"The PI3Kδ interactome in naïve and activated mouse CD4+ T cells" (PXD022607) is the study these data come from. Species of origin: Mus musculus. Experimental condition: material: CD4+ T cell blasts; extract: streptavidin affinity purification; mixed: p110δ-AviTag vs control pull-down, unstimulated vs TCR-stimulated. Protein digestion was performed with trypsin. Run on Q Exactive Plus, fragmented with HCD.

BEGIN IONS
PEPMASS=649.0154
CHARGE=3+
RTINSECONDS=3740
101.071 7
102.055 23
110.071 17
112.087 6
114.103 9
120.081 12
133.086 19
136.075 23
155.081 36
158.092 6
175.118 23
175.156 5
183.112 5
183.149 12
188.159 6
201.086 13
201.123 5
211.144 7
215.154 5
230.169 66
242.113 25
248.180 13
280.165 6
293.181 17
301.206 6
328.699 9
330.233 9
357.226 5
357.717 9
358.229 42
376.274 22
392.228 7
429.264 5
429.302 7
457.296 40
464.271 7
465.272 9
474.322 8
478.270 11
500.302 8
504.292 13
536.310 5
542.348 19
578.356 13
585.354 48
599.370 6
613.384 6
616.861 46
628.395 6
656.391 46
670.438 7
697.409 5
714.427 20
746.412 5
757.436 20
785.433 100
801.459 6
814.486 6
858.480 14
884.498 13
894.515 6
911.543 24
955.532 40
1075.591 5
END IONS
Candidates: no reliable match
Neutral mass: 1944.024 Da